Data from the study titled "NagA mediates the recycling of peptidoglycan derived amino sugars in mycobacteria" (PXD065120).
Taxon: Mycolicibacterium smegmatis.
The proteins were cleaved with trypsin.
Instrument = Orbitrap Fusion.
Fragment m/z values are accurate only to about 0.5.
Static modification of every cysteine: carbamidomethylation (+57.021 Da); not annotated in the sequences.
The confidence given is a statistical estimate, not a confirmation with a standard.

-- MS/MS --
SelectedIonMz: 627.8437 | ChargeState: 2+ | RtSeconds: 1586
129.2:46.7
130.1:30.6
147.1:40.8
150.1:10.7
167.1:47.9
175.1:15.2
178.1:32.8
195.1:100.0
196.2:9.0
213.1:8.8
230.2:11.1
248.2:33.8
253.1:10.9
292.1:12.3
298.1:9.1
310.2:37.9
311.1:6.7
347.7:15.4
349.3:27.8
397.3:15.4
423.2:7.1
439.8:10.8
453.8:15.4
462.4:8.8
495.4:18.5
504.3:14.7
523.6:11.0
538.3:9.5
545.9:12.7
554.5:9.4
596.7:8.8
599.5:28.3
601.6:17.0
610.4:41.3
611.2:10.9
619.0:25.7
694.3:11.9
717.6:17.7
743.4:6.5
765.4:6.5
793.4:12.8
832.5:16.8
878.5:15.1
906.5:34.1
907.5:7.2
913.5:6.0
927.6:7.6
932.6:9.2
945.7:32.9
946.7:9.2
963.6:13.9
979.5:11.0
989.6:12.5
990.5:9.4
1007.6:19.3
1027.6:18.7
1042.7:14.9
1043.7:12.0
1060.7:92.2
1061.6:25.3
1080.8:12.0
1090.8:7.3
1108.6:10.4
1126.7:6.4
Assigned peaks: 147.1 y1 +K, 248.2 y2 +T, 349.3 y3 +T, 462.4 y4 +L, 717.6 y6 +RV, 832.5 y7 +D, 945.7 y8 +L, 1060.7 y9 +D, 599.5 y10(2+) +H, 195.1 b2 +GH, 310.2 b3 +D, 423.2 b4 +L, 538.3 b5 +D, 694.3 b6 +R, 347.7 b6(2+), 793.4 b7 +V, 397.3 b7(2+), 906.5 b8 +L, 453.8 b8(2+), 1007.6 b9 +T, 504.3 b9(2+), 1108.6 b10 +T, 129.2 y1-18, 230.2 y2-18, 927.6 y8-18, 1042.7 y9-18, 292.1 b3-18, 989.6 b9-18, 1090.8 b10-18, 167.1 a2, 765.4 a7, 878.5 a8, 979.5 a9, 619.0 precursor-18(2+), 907.5 b8 isotope, 946.7 y8 isotope, 1043.7 y9-18 isotope, 1061.6 y9 isotope
Ranked matches:
#1 GHDLDRVLTTK (secure)
Chemical formula: C53H91N17O18
Precursor mass error: +0.0 ppm
Matched intensity: 71%
Bond coverage: 10 of 10
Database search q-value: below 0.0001
Source protein: Fructose-1,6-bisphosphatase (glpX, I7FJN7)
Residues: 275-285
Organism: Mycolicibacterium smegmatis
Observed mass: 1253.673 Da